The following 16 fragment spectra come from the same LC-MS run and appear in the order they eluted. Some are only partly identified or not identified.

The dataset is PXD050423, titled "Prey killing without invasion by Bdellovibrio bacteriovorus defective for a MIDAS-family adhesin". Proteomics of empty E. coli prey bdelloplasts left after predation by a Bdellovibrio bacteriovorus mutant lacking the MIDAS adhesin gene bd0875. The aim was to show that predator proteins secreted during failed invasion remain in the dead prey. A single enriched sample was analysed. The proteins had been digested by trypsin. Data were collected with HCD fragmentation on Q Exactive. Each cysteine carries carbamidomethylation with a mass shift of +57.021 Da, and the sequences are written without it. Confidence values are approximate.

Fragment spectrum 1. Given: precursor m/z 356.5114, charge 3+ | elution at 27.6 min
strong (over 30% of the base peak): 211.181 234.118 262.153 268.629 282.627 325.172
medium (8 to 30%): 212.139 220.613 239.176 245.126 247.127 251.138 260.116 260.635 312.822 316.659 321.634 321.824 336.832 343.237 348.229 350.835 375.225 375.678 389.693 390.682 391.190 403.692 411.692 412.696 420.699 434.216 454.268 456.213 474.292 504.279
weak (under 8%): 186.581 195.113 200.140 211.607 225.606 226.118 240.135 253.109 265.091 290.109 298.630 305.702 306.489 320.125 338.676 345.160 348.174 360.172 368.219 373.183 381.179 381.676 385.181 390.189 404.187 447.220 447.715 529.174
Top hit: unassigned
Precursor neutral mass: 1066.512 Da

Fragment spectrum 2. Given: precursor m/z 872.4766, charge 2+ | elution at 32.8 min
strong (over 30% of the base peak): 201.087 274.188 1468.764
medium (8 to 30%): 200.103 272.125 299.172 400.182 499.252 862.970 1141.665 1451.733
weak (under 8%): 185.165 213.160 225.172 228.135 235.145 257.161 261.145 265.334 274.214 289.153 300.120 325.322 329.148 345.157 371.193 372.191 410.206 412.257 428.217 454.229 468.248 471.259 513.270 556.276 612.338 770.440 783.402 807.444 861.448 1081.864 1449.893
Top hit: AEAGVALGATRVIYPAGQ
P(correct): 75%
Precursor neutral mass: 1742.939 Da
Peak assignments:
ion	m/z
y(4)	372.19
b(2)	201.09
b(3)	272.13
b(4)	329.15
b(5)	428.22
b(6)	499.25
b(7)	612.34
b(5)-H2O	410.21
a(6)	471.26
int. AGV	228.14
int. AGVA	299.17

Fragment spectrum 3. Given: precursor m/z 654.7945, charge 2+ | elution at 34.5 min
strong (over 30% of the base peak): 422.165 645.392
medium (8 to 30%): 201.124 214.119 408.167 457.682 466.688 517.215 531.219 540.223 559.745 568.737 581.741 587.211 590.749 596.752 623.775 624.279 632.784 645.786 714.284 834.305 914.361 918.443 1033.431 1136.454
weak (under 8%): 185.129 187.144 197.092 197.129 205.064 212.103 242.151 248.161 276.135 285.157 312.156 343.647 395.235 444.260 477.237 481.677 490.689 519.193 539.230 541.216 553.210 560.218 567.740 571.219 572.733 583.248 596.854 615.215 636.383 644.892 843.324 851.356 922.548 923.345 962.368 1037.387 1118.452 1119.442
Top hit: VNAEYVEAFTK and a calcium ion in place of two protons (+37.947 Da), position not fixed by the fragments
P(correct): 40%
Precursor neutral mass: 1307.574 Da
Peak assignments:
ion	m/z
y(2)	248.16
y(3)	395.24
b(2)	214.12
b(3)	285.16
b(5)	615.22
b(6)	714.28
b(7)	843.32
b(8)	914.36
y(9)-H2O^2	539.23
y(10)-NH3^2	596.75
b(2)-NH3	197.09
precursor-H2O^2	645.79

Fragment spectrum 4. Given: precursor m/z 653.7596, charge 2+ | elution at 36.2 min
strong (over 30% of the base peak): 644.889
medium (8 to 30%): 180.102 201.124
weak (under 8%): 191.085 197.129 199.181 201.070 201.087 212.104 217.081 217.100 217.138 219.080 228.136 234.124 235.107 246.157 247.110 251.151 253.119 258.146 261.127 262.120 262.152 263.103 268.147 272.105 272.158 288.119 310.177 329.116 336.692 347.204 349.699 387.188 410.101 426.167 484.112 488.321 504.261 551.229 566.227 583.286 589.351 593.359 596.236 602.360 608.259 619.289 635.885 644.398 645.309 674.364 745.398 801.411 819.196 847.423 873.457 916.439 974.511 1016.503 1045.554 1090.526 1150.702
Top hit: DFNCEDIISR, carrying a potassium ion in place of a proton (+37.956 Da) at an undetermined site
P(correct): 35%
Precursor neutral mass: 1305.505 Da
Peak assignments:
ion	m/z
y(2)	262.15
y(4)	488.32
b(2)	263.10
b(6)	819.20
a(2)	235.11

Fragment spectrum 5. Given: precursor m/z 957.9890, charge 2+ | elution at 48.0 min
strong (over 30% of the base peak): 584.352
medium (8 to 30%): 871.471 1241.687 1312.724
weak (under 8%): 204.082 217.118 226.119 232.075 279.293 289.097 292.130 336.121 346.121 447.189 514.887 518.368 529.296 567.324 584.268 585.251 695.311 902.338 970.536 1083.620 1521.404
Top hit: CAGGGSLAGTLVTADPQIAR
P(correct): 90%
PTMs: only the fixed ones
Theoretical neutral mass: 1913.9629 Da
Precursor mass error: +0.3 ppm
Precursor neutral mass: 1913.963 Da
Cleavage: one end was not made by the enzyme
Order not fixed by the main ion series: C1-A2, G5-L7, G9-T10, T13-D15, P16-R20
Peak assignments:
ion	m/z
y(5)	584.35
y(8)	871.47
y(9)	970.54
y(10)	1083.62
y(12)	1241.69
y(13)	1312.72
b(2)	232.08
b(3)	289.10
b(4)	346.12
y(5)-NH3	567.32
b(7)-H2O	585.25
a(2)	204.08
int. PQ	226.12

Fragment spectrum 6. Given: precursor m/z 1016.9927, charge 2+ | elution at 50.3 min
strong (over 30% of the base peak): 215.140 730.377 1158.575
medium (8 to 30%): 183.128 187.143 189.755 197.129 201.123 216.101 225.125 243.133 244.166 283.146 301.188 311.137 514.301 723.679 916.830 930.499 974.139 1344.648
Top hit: LTLGCGSWGGNSISENVGPK
P(correct): 90%
PTMs: only the fixed ones
Theoretical neutral mass: 2031.9684 Da
Precursor mass error: +1.2 ppm
Precursor neutral mass: 2031.971 Da
Cleavage: one end was not made by the enzyme
Order not fixed by the main ion series: L1-T2, L3-S7, G9-N11, S12-I13, S14-E15, N16-V17, P19-K20
Peak assignments:
ion	m/z
y(2)	244.17
y(3)	301.19
y(5)	514.30
y(7)	730.38
y(9)	930.50
y(12)	1158.58
y(13)	1344.65
b(2)	215.14
b(2)-H2O	197.13
a(2)	187.14
int. SI	201.12

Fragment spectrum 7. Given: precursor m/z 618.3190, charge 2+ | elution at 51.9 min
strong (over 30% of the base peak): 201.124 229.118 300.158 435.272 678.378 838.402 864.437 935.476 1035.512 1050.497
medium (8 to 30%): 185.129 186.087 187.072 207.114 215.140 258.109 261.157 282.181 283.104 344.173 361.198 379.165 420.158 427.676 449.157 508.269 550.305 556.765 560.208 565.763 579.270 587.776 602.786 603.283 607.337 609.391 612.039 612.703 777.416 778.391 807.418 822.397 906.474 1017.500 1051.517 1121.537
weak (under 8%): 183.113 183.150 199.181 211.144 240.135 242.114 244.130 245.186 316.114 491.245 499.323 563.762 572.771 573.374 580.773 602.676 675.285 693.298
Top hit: LADAGEAVFWR at M+1
P(correct): 99%
PTMs: none
Theoretical neutral mass: 1233.6142 Da
Precursor neutral mass: 1234.623 Da (M+1 peak)
Order not fixed by the main ion series: W10-R11
Peak assignments:
ion	m/z
y(2)	361.20
y(3)	508.27
y(4)	607.34
y(5)	678.38
y(6)	807.42
y(7)	864.44
y(8)	935.48
y(9)	1050.50
y(10)	1121.54
b(2)	185.13
b(3)	300.16
y(2)-NH3	344.17
y(3)-NH3	491.25
int. ADA	258.11

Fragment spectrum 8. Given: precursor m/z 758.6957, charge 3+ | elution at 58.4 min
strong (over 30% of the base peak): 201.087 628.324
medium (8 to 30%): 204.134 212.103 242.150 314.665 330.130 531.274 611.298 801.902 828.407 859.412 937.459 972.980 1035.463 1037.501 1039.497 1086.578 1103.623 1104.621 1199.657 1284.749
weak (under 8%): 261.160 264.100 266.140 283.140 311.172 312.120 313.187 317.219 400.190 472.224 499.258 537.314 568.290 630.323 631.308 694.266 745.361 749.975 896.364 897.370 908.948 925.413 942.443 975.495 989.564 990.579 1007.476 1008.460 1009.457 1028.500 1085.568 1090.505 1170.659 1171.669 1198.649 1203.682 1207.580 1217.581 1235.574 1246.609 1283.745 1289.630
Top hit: AEEAGVDLVEISPNAEPPVCR with a sodium ion in place of a proton (+21.982 Da); the site is not settled
P(correct): 90%
Precursor neutral mass: 2273.065 Da
Peak assignments:
ion	m/z
y(4)	531.27
y(4)^2	266.14
y(5)	628.32
y(5)^2	314.67
y(7)	828.41
y(8)	942.44
y(9)	1039.50
y(13)^2	745.36
y(14)^2	801.90
y(15)^2	859.41
y(16)^2	908.95
y(17)^2	937.46
y(18)^2	972.98
y(19)^2	1037.50
b(2)	201.09
b(3)	330.13
b(10)	1035.46
b(12)	1235.57
y(5)-NH3	611.30
y(8)-NH3	925.41
y(19)-H2O^2	1028.50
b(3)-H2O	312.12
b(12)-H2O	1217.58
a(12)	1207.58
int. PN	212.10
int. PNA	283.14

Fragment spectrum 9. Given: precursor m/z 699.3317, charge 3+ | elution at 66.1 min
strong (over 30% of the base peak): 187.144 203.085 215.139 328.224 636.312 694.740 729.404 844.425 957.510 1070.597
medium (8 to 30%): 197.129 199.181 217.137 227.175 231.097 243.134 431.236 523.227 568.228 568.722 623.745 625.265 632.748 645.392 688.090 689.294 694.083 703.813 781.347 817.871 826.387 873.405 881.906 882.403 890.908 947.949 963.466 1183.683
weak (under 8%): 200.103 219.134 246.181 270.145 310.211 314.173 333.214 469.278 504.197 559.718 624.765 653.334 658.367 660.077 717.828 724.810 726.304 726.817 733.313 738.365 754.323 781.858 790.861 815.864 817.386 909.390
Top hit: AMIEAGAAAVHFEDQLASVK, carrying a calcium ion in place of two protons (+37.947 Da) at an undetermined site
P(correct): 40%
Precursor neutral mass: 2094.973 Da
Peak assignments:
ion	m/z
y(2)	246.18
y(3)	333.21
y(6)	645.39
y(15)^2	790.86
y(16)^2	826.39
y(17)^2	890.91
b(2)	203.09
b(14)^2	726.30
b(17)^2	882.40
y(8)-H2O	909.39
y(13)-H2O^2	717.83
y(15)-H2O^2	781.86
y(16)-H2O^2	817.39
y(16)-NH3^2	817.87
y(17)-H2O^2	881.91

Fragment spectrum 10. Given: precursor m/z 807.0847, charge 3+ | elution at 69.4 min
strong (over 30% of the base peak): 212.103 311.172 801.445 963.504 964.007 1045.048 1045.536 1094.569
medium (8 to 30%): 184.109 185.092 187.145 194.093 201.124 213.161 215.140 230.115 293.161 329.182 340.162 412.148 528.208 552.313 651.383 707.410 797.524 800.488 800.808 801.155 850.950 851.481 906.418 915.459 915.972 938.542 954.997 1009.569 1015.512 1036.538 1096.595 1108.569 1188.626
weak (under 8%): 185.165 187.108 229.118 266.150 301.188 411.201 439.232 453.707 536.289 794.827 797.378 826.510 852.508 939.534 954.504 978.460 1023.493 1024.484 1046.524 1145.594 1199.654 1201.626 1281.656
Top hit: unidentified
Precursor neutral mass: 2418.232 Da

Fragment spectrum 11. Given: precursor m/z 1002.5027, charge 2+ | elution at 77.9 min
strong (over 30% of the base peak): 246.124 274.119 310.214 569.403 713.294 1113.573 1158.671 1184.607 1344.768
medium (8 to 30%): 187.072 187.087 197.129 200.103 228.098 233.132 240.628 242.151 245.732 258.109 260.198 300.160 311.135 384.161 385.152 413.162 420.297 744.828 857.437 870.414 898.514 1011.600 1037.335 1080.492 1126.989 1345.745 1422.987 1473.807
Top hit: SWADAEWFLNRPALAEK
P(correct): 90%
PTMs: none
Theoretical neutral mass: 2002.9901 Da
Precursor mass error: +0.4 ppm
Precursor neutral mass: 2002.991 Da
Cleavage: one end was not made by the enzyme
Order not fixed by the main ion series: S1-W2, A3-A5, N10-K17
Peak assignments:
ion	m/z
y(8)	898.51
y(9)	1011.60
y(10)	1158.67
y(11)	1344.77
y(12)	1473.81
b(2)	274.12
y(15)-NH3^2	857.44
a(2)	246.12
int. ADA	258.11

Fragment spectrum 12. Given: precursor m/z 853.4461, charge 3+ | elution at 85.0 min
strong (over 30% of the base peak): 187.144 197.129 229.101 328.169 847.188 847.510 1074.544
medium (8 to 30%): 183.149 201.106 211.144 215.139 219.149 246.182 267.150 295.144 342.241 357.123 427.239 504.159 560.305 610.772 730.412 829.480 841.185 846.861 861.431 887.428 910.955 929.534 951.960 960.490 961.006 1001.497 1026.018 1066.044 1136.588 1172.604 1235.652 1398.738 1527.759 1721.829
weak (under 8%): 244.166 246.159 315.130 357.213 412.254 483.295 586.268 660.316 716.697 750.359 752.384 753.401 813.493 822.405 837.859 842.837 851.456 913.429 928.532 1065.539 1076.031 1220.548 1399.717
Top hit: TIPVPMVVGHEYVGEVVGIGQEVK plus a sodium ion in place of a proton (+21.982 Da), site not determined
P(correct): 90%
Precursor neutral mass: 2557.316 Da
Peak assignments:
ion	m/z
y(2)	246.18
y(5)	560.31
y(7)	730.41
y(8)	829.48
y(9)	928.53
y(11)	1136.59
y(12)	1235.65
y(13)	1398.74
y(14)	1527.76
y(16)	1721.83
y(16)^2	861.43
y(17)^2	910.96
y(18)^2	960.49
y(19)^2	1026.02
y(20)^2	1074.54
y(22)^2	1172.60
b(2)	215.14
y(3)-H2O	357.21
y(20)-H2O^2	1065.54
y(20)-NH3^2	1066.04
b(2)-H2O	197.13
a(2)	187.14
int. IP-CO	183.15
int. PM-CO	201.11
int. IP	211.14
int. PM	229.10
int. GQE	315.13
int. VPM	328.17
int. VPMV	427.24

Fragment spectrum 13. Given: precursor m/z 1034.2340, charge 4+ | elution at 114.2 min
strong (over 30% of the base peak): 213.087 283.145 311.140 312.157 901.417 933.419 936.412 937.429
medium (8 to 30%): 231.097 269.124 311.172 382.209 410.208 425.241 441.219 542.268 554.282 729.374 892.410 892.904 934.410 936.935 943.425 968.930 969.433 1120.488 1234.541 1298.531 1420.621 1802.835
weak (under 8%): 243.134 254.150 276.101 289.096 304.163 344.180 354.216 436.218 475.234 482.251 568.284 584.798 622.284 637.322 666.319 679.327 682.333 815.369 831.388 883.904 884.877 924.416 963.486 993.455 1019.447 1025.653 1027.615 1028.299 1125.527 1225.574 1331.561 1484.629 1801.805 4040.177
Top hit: YFVPDVLETCQLSMGLTELAPGNLWNTM[+15.9949]PCHTHER at M+1
P(correct): 90%
PTMs: oxidation on M28
Theoretical neutral mass: 4131.8951 Da
Precursor neutral mass: 4132.907 Da (M+1 peak)
Order not fixed by the main ion series: Y1-F2, P4-D5, V6-E8, T9-M14, G15-L19, G22-L24, N26-M28, P29-C30, E34-R35
Peak assignments:
ion	m/z
y(2)	304.16
y(3)	441.22
y(4)	542.27
y(5)	679.33
y(7)	936.41
y(10)	1298.53
y(11)	1484.63
y(14)^2	884.88
y(15)^2	933.42
y(16)^2	968.93
y(21)^2	1225.57
b(2)	311.14
b(3)	410.21
b(5)	622.28
b(8)	963.49
y(8)-CH4SO	1019.45
y(9)-CH4SO	1120.49
y(10)-CH4SO	1234.54
y(11)-CH4SO	1420.62
y(15)-CH4SO^2	901.42
y(15)-H2O^2	924.42
y(16)-CH4SO^2	936.94
a(2)	283.15
a(3)	382.21
int. PD	213.09
int. ET	231.10
int. LE	243.13
int. PGN	269.12
int. SMG	276.10
int. CQ	289.10
int. VPD	312.16
int. LET	344.18
int. PDVL	425.24
int. PDVLE	554.28
int. PGNLW	568.28
int. PGNLWN	682.33
y(16)-CH4SO^2 iso1	937.43
y(16)^2 iso1	969.43

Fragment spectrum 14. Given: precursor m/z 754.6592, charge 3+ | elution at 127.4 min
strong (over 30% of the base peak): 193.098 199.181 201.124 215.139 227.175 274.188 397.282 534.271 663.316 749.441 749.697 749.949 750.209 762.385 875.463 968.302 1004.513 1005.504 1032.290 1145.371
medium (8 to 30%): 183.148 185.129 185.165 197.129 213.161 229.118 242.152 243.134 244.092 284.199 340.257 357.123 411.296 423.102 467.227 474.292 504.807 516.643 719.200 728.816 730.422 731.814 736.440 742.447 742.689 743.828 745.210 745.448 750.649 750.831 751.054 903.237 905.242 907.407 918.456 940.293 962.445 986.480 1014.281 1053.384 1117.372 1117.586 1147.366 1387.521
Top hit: CDM[+15.9949]VDDEELLELVEMEVR plus a sodium ion in place of a proton (+21.982 Da), site not determined
P(correct): 90%
Precursor neutral mass: 2260.956 Da
Peak assignments:
ion	m/z
y(2)	274.19
y(4)	534.27
y(5)	663.32
y(6)	762.39
y(7)	875.46
y(8)	1004.51
y(9)	1117.59
b(3)	423.10
b(7)	903.24
b(8)	1032.29
b(9)	1145.37
b(11)	1387.52
y(8)-H2O	986.48
b(8)-H2O	1014.28
int. LV-CO	185.17
int. LL-CO	199.18
int. VE-CO	201.12
int. LV	213.16
int. EL-CO	215.14
int. LL	227.18
int. VE	229.12
int. EL	243.13

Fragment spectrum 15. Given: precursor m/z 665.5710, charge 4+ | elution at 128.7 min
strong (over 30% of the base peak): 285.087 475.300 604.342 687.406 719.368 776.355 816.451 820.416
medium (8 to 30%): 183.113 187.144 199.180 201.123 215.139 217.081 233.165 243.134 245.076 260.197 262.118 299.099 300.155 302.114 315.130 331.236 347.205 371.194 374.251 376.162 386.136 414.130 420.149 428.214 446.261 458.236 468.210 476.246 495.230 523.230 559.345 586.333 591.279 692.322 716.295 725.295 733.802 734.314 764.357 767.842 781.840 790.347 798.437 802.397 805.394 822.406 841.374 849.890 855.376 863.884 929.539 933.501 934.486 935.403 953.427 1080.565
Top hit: WDEVGVDVVAEATGLFLTDETARK with a calcium ion in place of two protons (+37.947 Da) (unlocalised)
P(correct): 40%
Precursor neutral mass: 2658.255 Da
Peak assignments:
ion	m/z
y(3)	374.25
y(4)	475.30
y(5)	604.34
y(6)	719.37
y(7)	820.42
y(8)	933.50
y(9)	1080.57
b(2)	302.11
y(5)-H2O	586.33
int. VGVD	371.19
int. ETAR	458.24

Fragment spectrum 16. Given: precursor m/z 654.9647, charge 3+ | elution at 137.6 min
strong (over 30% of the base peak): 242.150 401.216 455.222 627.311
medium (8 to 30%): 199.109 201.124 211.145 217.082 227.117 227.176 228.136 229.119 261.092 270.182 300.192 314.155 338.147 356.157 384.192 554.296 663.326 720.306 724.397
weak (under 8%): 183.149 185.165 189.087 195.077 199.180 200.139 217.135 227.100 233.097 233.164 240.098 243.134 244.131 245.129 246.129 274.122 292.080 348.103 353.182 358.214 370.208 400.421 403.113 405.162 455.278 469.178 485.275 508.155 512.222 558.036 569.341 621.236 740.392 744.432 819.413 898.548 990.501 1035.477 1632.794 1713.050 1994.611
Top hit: SEMCLVMEQMGLVVEAH
P(correct): 99%
PTMs: only the fixed ones
Theoretical neutral mass: 1961.8719 Da
Precursor mass error: +0.2 ppm
Precursor neutral mass: 1961.872 Da
Cleavage: one end was not made by the enzyme
Order not fixed by the main ion series: S1-E2, M3-C4, M7-M10, G11-L12, A16-H17
Peak assignments:
ion	m/z
y(2)	227.12
y(3)	356.16
y(4)	455.22
y(5)	554.30
y(7)	724.40
b(2)	217.08
b(4)	508.16
b(5)	621.24
b(6)	720.31
y(3)-H2O	338.15
y(12)-NH3^2	663.33
a(2)	189.09
int. GLV	270.18
int. MCL	405.16